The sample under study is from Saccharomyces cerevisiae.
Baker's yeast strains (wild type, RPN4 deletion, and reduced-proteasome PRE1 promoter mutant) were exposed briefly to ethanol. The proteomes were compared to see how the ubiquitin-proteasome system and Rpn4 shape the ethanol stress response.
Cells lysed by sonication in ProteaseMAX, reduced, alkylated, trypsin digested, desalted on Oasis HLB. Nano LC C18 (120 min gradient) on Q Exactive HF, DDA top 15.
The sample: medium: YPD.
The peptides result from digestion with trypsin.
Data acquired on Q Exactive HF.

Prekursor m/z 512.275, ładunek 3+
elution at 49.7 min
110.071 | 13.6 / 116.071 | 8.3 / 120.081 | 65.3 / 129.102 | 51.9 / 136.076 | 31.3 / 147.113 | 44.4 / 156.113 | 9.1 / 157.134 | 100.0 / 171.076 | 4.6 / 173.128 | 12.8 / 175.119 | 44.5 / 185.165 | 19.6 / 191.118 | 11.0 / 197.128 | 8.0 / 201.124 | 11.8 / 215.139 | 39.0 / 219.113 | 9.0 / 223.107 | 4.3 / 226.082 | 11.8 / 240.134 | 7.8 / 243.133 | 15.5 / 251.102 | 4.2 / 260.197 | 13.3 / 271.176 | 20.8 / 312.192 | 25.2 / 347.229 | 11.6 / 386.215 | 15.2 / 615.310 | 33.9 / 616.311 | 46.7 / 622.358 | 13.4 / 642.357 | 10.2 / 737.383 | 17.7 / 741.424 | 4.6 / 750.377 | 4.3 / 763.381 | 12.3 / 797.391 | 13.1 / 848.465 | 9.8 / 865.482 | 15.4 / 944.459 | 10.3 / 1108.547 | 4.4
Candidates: {"AILENEKDFQSLK": "almost certain"}
Elemental formula: C68H111N17O23 | Theoretical neutral mass: 1533.8039 Da | Share of listed intensity explained: 41% | Cleavages seen: 6 of 12 | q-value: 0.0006 | Taxon: Saccharomyces cerevisiae | Neutral mass: 1533.803 Da | Residues whose order the peaks leave open: A1-E6, F9-Q10
Matched peaks: 147.113 y1; 260.197 y2; 347.229 y3; 622.358 y5; 737.383 y6; 865.482 y7; 129.102 y1-H2O; 157.134 a2; 120.081 Imm-F